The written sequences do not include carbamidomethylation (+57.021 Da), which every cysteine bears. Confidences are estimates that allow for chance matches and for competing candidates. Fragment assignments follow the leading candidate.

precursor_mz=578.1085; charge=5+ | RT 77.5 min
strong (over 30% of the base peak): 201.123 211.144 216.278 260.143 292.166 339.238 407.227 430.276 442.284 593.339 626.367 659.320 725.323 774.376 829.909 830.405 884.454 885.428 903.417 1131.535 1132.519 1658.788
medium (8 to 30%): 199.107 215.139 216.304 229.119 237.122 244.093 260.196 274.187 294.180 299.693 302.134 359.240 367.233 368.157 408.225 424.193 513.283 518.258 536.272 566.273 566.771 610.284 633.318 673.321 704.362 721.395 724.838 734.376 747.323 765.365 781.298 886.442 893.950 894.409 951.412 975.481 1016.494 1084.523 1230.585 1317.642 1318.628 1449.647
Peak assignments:
407.227,y3 +PYK
536.272,y4 +E
673.321,y5 +H
774.376,y6 +T
903.417,y7 +E
1016.494,y8 +I
1131.535,y9 +D
566.273,y9++
1230.585,y10 +V
1317.642,y11 +S
659.320,y11++
724.838,y12++ +M
1658.788,y14 +PL
829.909,y14++
893.950,y15++ +K
975.481,y16++ +Y
513.283,b5
626.367,b6 +I
292.166,y2-H2O
518.258,y4-H2O
885.428,y7-H2O
260.143,a3
199.107,PT internal
201.123,DI-CO internal
211.144,PI internal
215.139,TL internal
229.119,DI internal
302.134,SVD internal
339.238,KPI internal
368.157,ETH internal
566.771,y9++ 13C
830.405,y14++ 13C
Candidate: GVMKPIPTLYKPLMSVDIETHEPYK
Estimated confidence: 0.99
Precursor mass error: -0.3 ppm; Matched intensity: 60%; Bond coverage: 15 of 24; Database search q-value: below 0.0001; Protein match: Chorismate synthase (aroC, Q8DUW1); Residues: 308-332

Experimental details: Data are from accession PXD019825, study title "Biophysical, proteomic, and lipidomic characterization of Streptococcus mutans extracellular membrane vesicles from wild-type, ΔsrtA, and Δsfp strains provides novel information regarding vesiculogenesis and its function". Organism of origin: Streptococcus mutans serotype C. Conditions of this sample: material: cytoplasmic membrane; medium: Terleckyj defined medium; genotype: srtA deletion. Protein cleavage by trypsin. Spectra from Q Exactive HF.